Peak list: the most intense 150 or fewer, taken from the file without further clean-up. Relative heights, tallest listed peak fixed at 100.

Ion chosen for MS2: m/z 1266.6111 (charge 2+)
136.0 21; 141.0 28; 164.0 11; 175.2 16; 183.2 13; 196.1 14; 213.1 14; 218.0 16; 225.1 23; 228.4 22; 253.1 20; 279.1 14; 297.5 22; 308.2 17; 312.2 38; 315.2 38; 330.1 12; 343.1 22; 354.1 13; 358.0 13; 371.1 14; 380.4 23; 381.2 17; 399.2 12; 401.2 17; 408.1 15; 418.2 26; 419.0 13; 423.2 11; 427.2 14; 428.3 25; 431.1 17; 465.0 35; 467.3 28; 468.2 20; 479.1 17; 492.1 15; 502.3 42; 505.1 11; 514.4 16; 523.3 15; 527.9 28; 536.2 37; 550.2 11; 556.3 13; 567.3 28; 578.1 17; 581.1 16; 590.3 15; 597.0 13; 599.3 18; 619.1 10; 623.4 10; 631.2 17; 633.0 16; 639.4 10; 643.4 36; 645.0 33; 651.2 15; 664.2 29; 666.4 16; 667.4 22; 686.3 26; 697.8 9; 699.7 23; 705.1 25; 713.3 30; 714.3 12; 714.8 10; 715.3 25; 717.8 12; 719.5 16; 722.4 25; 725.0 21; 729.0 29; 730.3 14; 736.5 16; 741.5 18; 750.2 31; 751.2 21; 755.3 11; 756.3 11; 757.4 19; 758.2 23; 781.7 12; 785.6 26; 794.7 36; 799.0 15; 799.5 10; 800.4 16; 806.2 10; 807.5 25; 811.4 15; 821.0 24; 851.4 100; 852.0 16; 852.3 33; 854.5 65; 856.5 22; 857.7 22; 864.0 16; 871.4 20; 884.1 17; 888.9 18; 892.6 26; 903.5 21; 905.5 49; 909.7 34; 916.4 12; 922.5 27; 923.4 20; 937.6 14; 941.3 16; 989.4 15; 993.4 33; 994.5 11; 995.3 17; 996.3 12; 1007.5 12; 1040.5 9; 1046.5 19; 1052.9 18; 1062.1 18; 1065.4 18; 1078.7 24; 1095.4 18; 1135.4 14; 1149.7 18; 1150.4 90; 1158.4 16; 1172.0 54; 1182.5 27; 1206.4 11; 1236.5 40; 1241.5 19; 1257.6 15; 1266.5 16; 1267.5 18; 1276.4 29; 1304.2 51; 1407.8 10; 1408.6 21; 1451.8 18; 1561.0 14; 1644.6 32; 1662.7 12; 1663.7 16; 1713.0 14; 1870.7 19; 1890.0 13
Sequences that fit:
1. SQISNINNPITNSGVAATVDC(cam)NSR [99%]
Mods: carbamidomethylation on C21; Molecular formula: C101H170N34O40S; Theoretical neutral mass: 2531.2034 Da; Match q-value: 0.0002; Neutral mass: 2531.208 Da; Residues the ladder does not order: S1-I6, P9-I10, G14-V15, C21-S23
Marked peaks: 175.2 -> y1, 312.2 -> b3-NH3, 399.2 -> b4-NH3, 502.3 -> a5, 536.2 -> y4, 643.4 -> b6, 651.2 -> y5, 750.2 -> y6, 757.4 -> b7, 851.4 -> y7, 854.5 -> b8-NH3, 871.4 -> b8, 922.5 -> y8, 923.4 -> y8 isotope, 993.4 -> y9, 994.5 -> y9 isotope, 1149.7 -> y11, 1182.5 -> b11, 1236.5 -> y12, 1257.6 -> precursor-H2O++, 1451.8 -> y14, 1663.7 -> b17-H2O, 1890.0 -> y18

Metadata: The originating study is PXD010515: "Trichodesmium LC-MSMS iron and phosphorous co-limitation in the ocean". Biological source: Trichodesmium erythraeum IMS101. Experimental condition: strain: IMS101. The proteins underwent trypsin digestion. The spectra were recorded on Orbitrap Fusion. MS2 resolution: low (0.5 m/z tolerance).